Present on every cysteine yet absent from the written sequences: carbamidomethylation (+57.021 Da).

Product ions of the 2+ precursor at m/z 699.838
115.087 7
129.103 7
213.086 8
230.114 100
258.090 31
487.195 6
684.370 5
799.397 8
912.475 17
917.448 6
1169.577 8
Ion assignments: 230.114 y2, 487.195 y4, 684.370 b7, 799.397 b8, 912.475 b9, 1169.577 b11, 213.086 y2-NH3, 258.090 int. PC
Assignment: KAENGLADIPCPN
Est. probability: 90%
Modifications: only the fixed ones
Elemental formula: C58H95N17O21S
Theoretical neutral mass: 1397.6609 Da
Backbone bonds with an ion: 4 of 12
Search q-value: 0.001
Source protein: Glycine--tRNA ligase (NMQ05_16380, A0ACD4B4R8)
Location: 115-127
Precursor neutral mass: 1397.661 Da
Specificity: one end was not made by the enzyme
Residues whose order the peaks leave open: K1-A7, P10-C11, P12-N13

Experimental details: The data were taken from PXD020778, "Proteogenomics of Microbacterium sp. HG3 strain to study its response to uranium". The sample analysed here came from Microbacterium sp. Digestion: trypsin. Measured on Q Exactive HF.